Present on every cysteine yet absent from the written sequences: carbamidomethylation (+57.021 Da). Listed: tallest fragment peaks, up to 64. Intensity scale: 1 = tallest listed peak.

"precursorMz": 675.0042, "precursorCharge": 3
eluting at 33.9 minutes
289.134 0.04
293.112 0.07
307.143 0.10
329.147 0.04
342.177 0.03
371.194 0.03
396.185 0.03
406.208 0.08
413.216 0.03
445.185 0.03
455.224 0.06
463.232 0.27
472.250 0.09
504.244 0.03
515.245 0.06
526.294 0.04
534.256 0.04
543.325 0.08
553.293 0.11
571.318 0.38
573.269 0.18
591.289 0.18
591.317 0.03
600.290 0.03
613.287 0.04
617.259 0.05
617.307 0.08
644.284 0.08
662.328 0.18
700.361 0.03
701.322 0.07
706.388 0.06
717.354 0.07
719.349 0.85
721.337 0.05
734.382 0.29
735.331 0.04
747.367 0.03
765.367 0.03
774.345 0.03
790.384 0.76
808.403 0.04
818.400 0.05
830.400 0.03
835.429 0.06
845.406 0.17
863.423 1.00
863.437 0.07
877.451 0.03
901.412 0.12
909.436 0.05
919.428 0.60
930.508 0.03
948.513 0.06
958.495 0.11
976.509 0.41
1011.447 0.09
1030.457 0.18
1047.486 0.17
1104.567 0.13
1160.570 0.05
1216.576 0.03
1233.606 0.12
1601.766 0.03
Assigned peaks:
307.14: y2 +CK
406.21: y3 +V
463.23: y4 +G
591.29: y5 +Q
662.33: y6 +A
719.35: y7 +G
790.38: y8 +A
919.43: y9 +E
1047.49: y10 +Q
1160.57: y11 +L
472.25: b4
571.32: b5 +V
734.38: b6 +Y
863.42: b7 +E
976.51: b8 +L
1104.57: b9 +Q
1233.61: b10 +E
617.31: b10^2
289.13: y2-H2O
901.41: y9-H2O
1030.46: y10-NH3
515.25: y10-H2O^2
455.22: b4-NH3
717.35: b6-NH3
845.41: b7-H2O
958.50: b8-H2O
1216.58: b10-NH3
543.33: a5
706.39: a6
835.43: a7
948.51: a8
293.11: internal YE
329.15: internal QEA
342.18: internal QNV
371.19: internal ELQ
445.19: internal QGVC
534.26: internal YELQ
Candidates: {"KTQNVYELQEAGAQGVCK": "secure"}
Mods: only the fixed ones
Calculated mass: 2021.9840 Da
Error: +3.3 ppm
Measured neutral mass: 2021.991 Da
Stretches of unproven order: K1-N4, C17-K18

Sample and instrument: The protein sample was treated with trypsin for digestion. Spectrometer: timsTOF Pro.